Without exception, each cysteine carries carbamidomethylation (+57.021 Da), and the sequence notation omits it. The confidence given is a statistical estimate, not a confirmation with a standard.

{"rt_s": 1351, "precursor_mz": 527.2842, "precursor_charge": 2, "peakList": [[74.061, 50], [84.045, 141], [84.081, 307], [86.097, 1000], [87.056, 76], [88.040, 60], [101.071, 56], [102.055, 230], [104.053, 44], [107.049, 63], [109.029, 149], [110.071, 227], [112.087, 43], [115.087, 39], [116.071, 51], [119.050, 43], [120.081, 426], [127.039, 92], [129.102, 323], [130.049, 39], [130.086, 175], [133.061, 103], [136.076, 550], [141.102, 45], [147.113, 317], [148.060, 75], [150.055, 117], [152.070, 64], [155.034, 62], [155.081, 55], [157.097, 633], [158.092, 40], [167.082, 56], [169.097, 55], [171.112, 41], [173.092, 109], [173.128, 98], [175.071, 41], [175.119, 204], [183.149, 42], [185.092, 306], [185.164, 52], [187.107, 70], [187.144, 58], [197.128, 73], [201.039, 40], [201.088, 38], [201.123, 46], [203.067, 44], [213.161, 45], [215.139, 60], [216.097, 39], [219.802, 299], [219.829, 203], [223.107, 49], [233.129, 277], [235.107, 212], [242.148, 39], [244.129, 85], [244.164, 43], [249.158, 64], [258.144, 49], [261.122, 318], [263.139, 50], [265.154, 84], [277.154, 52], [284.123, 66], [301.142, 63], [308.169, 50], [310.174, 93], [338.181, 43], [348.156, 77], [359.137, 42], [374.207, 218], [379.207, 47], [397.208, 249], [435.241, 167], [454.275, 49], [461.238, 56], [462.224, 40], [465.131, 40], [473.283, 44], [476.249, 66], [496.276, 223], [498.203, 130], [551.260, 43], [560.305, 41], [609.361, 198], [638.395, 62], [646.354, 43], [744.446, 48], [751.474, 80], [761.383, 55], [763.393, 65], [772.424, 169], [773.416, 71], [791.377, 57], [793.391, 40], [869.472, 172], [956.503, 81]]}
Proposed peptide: PSPYIVSYK
Chance of being right: 99%
Not ruled out: none
Mods: none
Elemental formula: C51H76N10O14
Calculated monoisotopic mass: 1052.5542 Da
Share of listed intensity explained: 45%
Bond coverage: 8 of 8
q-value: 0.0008
Measured neutral mass: 1052.554 Da
Fragment annotation: y1 147.113, y2 310.174, y3 397.208, y4 496.276, y5 609.361, y6 772.424, y7 869.472, y7^2 435.241, y8 956.503, b2 185.092, y1-H2O 129.102, y1-NH3 130.086, b2-H2O 167.082, a2 157.097, internal SPY 348.156, internal PYI 374.207, internal SPYI 461.238, internal PYIVS 560.305, imm(K-NH3) 84.081, imm(L/I) 86.097, imm(Y) 136.076

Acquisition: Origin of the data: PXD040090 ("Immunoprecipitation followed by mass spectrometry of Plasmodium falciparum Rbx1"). The sample was taken from Plasmodium falciparum 3D7. The sample: treatment: Myc-Trap immunoprecipitation; extract: anti-Myc immunoprecipitate eluate. Proteolytic enzyme: trypsin. Spectra were acquired by HCD fragmentation; the instrument was Q Exactive HF.